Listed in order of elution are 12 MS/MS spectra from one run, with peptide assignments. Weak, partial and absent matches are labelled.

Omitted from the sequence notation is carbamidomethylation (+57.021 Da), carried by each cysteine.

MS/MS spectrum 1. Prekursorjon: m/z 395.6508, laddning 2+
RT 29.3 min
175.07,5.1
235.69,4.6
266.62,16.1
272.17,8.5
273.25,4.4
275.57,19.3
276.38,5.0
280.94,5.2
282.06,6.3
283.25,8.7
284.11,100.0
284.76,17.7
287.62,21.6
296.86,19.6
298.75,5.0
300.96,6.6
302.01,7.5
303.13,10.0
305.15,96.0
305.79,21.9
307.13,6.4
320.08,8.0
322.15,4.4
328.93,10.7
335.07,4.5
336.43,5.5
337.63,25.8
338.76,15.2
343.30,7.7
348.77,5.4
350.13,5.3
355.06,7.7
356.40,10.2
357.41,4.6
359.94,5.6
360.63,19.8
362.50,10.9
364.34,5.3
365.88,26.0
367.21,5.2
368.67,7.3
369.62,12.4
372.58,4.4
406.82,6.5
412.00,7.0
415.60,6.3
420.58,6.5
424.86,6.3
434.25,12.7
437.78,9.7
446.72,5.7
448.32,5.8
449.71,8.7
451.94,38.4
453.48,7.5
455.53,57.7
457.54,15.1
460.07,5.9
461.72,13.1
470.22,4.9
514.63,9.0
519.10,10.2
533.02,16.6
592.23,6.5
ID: unidentified
Measured neutral mass: 789.287 Da

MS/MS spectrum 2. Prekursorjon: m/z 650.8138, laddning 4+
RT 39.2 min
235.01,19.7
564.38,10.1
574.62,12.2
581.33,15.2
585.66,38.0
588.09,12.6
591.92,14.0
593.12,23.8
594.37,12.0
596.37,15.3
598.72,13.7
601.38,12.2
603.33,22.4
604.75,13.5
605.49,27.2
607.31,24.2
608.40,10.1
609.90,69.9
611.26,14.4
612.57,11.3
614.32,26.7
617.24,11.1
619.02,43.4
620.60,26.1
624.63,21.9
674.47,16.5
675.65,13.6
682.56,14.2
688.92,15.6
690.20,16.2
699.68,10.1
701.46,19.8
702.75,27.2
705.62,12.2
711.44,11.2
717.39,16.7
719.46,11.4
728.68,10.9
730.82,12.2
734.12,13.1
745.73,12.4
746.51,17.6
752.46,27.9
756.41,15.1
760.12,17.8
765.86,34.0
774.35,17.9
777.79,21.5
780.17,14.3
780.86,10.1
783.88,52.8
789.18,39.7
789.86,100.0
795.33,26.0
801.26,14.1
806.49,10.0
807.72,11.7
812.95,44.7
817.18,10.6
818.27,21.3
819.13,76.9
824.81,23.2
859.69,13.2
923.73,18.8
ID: unknown
Measured neutral mass: 2599.226 Da

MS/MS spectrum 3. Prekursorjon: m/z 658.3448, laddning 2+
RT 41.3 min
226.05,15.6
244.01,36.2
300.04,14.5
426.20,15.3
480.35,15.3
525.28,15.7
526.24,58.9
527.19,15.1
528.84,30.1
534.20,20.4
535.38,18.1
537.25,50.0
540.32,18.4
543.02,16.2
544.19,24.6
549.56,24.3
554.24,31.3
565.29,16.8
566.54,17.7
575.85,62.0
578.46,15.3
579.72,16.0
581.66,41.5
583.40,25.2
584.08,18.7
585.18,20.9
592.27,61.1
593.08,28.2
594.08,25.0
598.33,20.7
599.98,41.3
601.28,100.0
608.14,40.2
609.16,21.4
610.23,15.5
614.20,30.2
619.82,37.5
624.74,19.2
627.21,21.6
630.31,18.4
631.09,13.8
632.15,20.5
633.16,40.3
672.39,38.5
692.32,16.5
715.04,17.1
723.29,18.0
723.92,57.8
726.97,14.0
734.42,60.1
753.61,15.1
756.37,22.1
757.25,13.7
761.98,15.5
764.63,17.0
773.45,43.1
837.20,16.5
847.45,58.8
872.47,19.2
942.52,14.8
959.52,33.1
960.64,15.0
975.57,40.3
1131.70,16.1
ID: DQLSVTPKKADN [0.99]
Bonds covered: 6 of 11 | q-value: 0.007 | Measured neutral mass: 1314.675 Da | Stretches of unproven order: P7-N12
Peak annotations:
ion	m/z
y11^2	601.28
b5-NH3	526.24
y10^2	537.25
y7	773.45
y6	672.39
b2	244.01
y9	959.52
y7-NH3	756.37
y8	872.47
b7-H2O	723.29
b5-H2O	525.28
b2-H2O	226.05
b4-H2O	426.20
y9^2	480.35
b5-NH3 13C	527.19
y9 13C	960.64
y9-NH3	942.52
y7-NH3 13C	757.25

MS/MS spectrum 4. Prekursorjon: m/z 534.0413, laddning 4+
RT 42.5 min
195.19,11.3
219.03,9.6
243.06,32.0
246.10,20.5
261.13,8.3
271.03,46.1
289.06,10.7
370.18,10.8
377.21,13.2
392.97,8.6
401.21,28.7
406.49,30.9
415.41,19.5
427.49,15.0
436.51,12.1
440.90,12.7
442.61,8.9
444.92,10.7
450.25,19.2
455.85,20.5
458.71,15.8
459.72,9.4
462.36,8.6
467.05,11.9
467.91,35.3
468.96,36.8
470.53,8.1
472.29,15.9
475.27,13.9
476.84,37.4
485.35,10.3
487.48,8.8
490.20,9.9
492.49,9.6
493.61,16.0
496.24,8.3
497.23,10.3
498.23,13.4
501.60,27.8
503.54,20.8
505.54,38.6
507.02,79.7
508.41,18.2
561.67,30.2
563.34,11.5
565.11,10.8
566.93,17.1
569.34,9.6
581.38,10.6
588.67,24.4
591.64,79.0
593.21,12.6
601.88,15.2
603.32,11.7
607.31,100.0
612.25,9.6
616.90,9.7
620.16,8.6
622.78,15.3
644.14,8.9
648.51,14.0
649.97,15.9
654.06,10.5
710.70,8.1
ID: not identified
Measured neutral mass: 2132.136 Da

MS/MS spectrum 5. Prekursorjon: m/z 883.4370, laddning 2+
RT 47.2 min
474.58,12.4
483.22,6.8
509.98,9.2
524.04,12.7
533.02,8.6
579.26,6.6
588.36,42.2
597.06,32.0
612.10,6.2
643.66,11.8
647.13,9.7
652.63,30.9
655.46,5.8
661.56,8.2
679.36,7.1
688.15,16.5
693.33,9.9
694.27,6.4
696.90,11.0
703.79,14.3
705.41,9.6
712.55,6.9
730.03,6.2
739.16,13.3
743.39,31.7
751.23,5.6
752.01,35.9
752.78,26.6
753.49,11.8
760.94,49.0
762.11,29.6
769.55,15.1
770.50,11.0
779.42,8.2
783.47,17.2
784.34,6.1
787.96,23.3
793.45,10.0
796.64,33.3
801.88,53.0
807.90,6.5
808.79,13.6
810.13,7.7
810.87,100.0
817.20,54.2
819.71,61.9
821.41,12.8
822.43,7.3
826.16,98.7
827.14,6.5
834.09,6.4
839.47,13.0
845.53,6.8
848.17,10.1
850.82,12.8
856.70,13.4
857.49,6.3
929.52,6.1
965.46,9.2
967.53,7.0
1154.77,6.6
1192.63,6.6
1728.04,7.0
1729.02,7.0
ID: no reliable match
Measured neutral mass: 1764.859 Da

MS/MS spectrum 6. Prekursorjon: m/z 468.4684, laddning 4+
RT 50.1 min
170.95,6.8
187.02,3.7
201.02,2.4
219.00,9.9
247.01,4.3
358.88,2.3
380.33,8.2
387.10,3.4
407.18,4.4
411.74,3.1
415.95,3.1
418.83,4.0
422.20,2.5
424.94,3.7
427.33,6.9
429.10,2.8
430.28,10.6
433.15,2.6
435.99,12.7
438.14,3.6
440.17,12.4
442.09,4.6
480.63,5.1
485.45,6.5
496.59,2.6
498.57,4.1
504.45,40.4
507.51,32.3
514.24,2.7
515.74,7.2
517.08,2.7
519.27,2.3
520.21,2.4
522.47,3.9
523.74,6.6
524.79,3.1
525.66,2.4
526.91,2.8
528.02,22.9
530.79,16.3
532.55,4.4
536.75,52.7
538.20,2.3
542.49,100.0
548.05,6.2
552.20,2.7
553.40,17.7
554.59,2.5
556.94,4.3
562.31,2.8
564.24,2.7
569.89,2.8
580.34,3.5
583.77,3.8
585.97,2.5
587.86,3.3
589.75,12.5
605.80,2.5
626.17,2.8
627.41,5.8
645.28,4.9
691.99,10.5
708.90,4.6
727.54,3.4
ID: DMNGAEDMHGRAPQITK [0.95]
Bonds covered: 3 of 16 | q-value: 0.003 | Measured neutral mass: 1869.844 Da | Stretches of unproven order: D1-M2, N3-D7, M8-H9, G10-K17
Peak annotations:
ion	m/z
y15^3	542.49
y9^2 or y14^3	504.45
y8^2	435.99
y12^2 or b13^2	691.99
a2	219.00
y10^3	380.33
b2	247.01

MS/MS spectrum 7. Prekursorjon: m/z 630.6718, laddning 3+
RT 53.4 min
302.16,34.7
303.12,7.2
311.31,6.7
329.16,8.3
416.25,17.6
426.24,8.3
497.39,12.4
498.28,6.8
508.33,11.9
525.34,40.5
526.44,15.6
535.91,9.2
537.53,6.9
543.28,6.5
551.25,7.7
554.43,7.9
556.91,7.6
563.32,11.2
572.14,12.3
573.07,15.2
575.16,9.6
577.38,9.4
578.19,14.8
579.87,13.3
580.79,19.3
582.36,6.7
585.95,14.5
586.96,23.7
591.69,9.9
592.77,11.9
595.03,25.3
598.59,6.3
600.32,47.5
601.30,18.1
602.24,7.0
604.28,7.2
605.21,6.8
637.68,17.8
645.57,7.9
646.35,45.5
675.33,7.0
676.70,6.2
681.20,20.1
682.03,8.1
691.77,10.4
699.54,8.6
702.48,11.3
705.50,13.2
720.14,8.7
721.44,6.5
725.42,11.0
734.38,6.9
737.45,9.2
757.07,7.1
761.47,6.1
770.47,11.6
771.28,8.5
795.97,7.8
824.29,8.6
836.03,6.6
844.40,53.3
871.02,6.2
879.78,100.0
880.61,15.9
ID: DKIQDPKKVTPTSTFAN [0.95]
Bonds covered: 7 of 16 | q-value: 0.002 | Measured neutral mass: 1888.994 Da | Stretches of unproven order: D1-K2, I3-D5, P6-T10, P11-S13
Peak annotations:
ion	m/z
b16^2	879.78
b15^2	844.40
b5	600.32
y12^2	646.35
b5 13C	601.30
b14^2	770.47
b10^2	577.38
y7	737.45
b13^2	720.14
y15^2	824.29
a3	329.16
b5-H2O	582.36

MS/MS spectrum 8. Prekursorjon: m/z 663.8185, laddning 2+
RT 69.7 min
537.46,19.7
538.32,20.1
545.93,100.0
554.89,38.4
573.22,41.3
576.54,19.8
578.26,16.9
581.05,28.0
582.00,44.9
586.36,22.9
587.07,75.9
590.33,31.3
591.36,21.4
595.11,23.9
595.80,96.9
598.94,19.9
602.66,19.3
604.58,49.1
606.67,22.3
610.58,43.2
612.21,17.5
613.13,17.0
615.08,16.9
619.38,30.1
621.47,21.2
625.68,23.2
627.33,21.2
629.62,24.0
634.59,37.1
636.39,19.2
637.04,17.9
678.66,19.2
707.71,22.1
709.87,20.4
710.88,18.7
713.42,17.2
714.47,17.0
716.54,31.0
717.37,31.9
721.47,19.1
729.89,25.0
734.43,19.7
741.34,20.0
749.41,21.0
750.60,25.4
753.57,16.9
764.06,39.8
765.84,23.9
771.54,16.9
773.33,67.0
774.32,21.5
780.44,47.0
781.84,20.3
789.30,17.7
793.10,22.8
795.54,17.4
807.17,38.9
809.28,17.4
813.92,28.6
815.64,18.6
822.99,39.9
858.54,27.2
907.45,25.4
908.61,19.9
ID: DDLNHVNVNSVT [0.25]
Measured neutral mass: 1325.622 Da
Peak annotations:
ion	m/z
b8	907.45
b5	595.11
b5-NH3	578.26

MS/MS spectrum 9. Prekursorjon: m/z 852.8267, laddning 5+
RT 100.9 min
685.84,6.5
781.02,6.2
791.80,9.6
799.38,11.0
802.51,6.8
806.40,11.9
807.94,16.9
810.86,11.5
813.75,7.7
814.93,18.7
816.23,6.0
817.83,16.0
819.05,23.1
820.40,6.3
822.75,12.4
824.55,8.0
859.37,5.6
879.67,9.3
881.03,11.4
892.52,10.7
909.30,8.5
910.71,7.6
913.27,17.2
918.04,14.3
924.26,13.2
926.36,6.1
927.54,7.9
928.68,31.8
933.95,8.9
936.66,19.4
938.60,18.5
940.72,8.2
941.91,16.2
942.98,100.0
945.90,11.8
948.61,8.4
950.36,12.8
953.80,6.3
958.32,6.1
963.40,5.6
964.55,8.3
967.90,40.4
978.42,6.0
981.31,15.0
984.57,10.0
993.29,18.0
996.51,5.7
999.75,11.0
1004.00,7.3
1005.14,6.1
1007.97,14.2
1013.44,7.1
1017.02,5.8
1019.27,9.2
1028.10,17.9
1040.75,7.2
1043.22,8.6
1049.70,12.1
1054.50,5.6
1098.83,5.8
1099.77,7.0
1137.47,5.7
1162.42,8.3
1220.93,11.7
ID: none found
Measured neutral mass: 4259.097 Da

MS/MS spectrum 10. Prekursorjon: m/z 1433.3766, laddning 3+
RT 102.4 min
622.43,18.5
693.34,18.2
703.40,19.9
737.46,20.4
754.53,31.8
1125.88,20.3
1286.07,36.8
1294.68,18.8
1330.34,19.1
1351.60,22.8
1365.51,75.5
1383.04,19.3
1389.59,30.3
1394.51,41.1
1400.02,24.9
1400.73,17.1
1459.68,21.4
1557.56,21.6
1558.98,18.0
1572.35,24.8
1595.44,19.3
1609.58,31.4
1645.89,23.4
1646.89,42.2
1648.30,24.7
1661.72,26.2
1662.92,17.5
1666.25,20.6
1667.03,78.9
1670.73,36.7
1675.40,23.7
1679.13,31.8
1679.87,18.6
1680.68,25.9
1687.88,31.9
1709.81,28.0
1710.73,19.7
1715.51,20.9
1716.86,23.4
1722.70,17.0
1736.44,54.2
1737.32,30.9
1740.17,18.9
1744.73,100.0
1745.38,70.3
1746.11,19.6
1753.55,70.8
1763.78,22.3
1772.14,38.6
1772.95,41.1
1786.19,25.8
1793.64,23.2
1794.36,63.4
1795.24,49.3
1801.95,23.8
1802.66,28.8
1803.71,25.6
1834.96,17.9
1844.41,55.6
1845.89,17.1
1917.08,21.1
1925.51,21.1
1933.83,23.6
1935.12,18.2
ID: none found
Measured neutral mass: 4297.108 Da

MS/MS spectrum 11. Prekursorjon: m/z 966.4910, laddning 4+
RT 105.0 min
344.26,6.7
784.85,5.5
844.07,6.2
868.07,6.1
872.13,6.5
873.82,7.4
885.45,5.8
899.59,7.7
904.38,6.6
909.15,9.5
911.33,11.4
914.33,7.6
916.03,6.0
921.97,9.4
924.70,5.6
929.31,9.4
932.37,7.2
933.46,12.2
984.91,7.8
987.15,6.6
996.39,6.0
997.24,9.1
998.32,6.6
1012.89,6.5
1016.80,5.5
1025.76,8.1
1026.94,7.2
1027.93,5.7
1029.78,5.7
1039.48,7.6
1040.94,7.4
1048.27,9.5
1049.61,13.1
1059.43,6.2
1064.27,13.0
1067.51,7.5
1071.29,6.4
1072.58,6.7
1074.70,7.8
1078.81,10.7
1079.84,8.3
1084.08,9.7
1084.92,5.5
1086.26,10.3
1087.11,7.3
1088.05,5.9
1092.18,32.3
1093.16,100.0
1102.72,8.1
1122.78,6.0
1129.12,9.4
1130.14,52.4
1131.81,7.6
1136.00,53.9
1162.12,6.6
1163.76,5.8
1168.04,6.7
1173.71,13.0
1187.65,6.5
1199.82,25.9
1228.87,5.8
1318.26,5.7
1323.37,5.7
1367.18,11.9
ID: no peptide assigned
Measured neutral mass: 3861.935 Da

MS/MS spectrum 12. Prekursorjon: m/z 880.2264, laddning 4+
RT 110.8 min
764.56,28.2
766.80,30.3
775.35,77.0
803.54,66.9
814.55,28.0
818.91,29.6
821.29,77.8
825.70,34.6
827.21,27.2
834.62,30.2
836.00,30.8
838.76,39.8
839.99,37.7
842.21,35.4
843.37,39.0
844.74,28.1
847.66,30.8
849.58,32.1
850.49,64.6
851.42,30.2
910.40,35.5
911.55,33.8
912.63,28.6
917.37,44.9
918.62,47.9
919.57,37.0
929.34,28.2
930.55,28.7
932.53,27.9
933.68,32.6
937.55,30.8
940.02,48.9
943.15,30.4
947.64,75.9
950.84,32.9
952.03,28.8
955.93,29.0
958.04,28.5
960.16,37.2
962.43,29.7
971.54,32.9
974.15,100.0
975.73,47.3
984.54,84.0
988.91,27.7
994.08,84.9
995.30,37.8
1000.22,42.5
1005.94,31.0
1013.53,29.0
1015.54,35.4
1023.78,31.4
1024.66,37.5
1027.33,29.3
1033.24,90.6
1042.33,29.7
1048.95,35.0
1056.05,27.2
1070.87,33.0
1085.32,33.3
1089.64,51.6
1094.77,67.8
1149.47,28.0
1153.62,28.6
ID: unassigned
Measured neutral mass: 3516.876 Da

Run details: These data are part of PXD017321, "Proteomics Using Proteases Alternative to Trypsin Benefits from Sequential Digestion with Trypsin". Organism(s): Schizosaccharomyces pombe OY26. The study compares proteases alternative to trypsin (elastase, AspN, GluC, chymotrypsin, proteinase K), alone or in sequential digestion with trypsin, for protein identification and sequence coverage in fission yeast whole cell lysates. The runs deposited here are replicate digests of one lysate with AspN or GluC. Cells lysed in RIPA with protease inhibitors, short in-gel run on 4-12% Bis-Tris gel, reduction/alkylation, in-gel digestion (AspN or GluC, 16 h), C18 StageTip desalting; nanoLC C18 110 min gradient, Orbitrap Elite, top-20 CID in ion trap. Conditions of this sample: strain: oy26; material: whole cell lysate; extract: in-gel digest with AspN. Cleavage enzyme: Asp-N. The mass spectrometer used was LTQ Orbitrap Elite, with CID as the fragmentation method. Fragments were measured at unit resolution, so match them within 0.5 m/z.